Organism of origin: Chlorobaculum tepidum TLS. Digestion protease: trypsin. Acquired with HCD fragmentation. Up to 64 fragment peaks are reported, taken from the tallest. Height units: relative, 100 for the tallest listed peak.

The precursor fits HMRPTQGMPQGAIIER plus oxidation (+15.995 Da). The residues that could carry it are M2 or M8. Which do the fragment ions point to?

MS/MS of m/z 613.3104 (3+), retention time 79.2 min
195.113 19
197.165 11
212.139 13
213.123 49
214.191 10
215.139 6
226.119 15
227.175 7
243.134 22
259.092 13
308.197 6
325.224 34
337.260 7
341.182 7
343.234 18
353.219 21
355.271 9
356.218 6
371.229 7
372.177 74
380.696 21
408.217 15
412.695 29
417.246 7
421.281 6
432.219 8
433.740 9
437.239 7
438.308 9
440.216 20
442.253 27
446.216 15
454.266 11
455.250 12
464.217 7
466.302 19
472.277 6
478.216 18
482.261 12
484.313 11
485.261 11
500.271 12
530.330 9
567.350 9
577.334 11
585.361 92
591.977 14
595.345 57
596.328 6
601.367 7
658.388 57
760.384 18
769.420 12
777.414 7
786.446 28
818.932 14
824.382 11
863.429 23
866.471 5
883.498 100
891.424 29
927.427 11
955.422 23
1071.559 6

Site assignment: M2 (HM(ox)RPTQGMPQGAIIER). b7++ at 412.695, y14++ at 777.414 and b7 at 824.382 will fit M2 but will not fit M8.

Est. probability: 99%
Ion assignments: y3 = 417.246, y4 = 530.330, y5 = 601.367, y6 = 658.388, y7 = 786.446, y8 = 883.498, y8++ = 442.253, y10 = 1071.559, y14++ = 777.414, b7 = 824.382, b7++ = 412.695, b8 = 955.422, b8++ = 478.216, y7-NH3 = 769.420, y8-NH3 = 866.471, y8-NH3++ = 433.740, b7-CH4SO = 760.384, b8-CH4SO = 891.424, a8 = 927.427, parent-CH4SO+++ = 591.977, internal IIE = 356.218